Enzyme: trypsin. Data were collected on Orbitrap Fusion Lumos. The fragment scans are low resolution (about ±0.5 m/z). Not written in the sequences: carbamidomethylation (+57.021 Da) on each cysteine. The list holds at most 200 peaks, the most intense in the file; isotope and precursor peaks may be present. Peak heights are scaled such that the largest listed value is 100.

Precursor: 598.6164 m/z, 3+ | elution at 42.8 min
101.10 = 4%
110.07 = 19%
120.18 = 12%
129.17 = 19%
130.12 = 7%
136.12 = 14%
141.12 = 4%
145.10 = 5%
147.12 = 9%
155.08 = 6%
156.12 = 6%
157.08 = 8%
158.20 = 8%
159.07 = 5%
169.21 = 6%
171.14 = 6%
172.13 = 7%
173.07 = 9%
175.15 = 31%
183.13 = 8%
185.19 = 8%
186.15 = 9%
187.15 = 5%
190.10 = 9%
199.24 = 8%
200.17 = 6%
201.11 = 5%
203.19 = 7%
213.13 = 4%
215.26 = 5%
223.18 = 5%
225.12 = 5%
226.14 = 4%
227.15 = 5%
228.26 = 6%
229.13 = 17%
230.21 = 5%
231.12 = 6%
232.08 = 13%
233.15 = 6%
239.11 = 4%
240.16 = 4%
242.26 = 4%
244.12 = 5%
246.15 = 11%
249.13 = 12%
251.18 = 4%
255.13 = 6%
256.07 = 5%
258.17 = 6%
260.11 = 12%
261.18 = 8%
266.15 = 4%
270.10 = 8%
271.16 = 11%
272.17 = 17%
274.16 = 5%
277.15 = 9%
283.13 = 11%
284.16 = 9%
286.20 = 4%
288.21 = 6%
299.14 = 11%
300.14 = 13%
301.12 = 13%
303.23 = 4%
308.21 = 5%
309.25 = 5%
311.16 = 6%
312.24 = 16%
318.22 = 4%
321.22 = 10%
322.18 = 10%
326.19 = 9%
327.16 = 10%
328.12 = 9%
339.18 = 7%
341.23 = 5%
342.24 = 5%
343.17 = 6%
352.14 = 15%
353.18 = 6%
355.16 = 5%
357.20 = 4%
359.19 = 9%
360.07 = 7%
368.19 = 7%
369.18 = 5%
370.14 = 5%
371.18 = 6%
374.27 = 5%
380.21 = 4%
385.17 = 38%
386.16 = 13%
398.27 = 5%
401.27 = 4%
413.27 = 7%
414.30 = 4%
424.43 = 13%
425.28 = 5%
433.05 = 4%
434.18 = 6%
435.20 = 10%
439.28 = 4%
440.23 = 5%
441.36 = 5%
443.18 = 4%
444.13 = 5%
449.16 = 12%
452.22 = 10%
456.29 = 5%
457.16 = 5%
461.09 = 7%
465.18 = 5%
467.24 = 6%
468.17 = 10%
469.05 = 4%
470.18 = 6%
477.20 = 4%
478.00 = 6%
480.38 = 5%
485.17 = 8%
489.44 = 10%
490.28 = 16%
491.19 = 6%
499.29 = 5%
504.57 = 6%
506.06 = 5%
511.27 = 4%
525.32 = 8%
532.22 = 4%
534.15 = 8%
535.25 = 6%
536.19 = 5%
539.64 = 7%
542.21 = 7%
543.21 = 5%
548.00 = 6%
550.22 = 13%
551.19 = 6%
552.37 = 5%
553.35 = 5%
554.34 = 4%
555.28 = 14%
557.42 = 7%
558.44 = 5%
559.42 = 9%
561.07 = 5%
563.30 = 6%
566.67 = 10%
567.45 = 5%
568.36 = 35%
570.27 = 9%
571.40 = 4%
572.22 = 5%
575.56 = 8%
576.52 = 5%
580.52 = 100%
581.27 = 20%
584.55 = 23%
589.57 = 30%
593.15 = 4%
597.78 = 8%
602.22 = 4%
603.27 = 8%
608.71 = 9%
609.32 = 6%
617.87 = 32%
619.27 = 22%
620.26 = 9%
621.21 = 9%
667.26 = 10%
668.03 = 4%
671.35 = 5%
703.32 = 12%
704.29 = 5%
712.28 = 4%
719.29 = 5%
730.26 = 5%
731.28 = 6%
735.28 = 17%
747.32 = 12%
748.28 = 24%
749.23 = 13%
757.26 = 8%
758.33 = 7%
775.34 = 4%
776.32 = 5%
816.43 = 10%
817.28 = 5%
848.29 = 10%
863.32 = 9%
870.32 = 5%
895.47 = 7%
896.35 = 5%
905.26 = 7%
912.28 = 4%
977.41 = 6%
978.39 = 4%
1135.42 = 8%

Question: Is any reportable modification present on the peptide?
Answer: No.

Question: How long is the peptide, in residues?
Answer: Residues: 16.

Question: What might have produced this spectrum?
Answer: DGQCVVGTELNATHHR
P(correct): 0.99

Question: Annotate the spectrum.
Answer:
175.15,y1
312.24,y2
449.16,y3
550.22,y4
621.21,y5
735.28,y6
848.29,y7
977.41,y8
489.44,y8++
568.36,y10++
617.87,y11++
667.26,y12++
747.32,y13++
173.07,b2
301.12,b3
461.09,b4
283.13,b3-H2O
110.07,H immonium
551.19,y4 isotope
978.39,y8 isotope

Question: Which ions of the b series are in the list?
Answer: b2, b3 and b4.

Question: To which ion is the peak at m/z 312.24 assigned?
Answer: At m/z 312.24 the ion is y2, which denotes the last 2 residues (HR), charge 1+.

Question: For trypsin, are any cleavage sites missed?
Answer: No missed cleavages.